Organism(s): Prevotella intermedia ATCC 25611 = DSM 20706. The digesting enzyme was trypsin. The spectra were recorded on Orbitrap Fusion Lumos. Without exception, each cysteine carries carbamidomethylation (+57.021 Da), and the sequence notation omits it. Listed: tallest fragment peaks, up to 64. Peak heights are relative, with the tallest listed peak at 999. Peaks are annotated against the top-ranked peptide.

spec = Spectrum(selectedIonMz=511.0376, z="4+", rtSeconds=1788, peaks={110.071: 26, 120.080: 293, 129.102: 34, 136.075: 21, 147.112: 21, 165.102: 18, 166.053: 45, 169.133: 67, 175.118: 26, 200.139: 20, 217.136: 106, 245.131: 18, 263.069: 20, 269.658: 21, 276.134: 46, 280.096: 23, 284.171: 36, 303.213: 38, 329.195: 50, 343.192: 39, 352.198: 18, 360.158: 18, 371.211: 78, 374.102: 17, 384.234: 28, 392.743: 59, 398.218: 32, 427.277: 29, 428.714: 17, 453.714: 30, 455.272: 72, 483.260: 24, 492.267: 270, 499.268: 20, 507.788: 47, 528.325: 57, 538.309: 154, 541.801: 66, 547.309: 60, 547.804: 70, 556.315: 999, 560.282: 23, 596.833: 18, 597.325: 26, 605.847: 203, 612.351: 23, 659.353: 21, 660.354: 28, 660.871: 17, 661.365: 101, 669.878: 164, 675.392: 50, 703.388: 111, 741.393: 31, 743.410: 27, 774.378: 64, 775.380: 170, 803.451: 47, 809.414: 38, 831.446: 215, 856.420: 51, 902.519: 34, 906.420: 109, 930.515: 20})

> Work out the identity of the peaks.
mz,ion
147.112,y(1) +K
303.213,y(2) +R
392.743,y(6) 2+
507.788,y(8) 2+ +TE
371.211,y(9) 3+ +P
605.847,y(10) 2+ +V
669.878,y(11) 2+ +Q
743.410,y(12) 2+ +F
384.234,b(4)
455.272,b(5) +A
556.315,b(6) +T
703.388,b(7) +F
352.198,b(7) 2+
831.446,b(8) +Q
930.515,b(9) +V
129.102,y(1)-H2O
547.309,y(9)-H2O 2+
547.804,y(9)-NH3 2+
660.871,y(11)-H2O 2+
661.365,y(11)-NH3 2+
538.309,b(6)-H2O
269.658,b(6)-H2O 2+
343.192,b(7)-H2O 2+
803.451,b(15)-H2O 2+
427.277,a(5)
528.325,a(6)
675.392,a(7)
902.519,a(9)
276.134,internal FQ
120.080,Imm-F

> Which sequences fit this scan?
RIGGATFQVPTEIRPDRK
Match probability: 99%
Could also be: n/a
Looks chimeric with: IMDVFEHK, 2+, precursor 509.75. Ions: b(2) 245.131, y(2) 284.171, b(3) 360.158, y(4) 560.282, y(5) 659.353, y(6) 774.378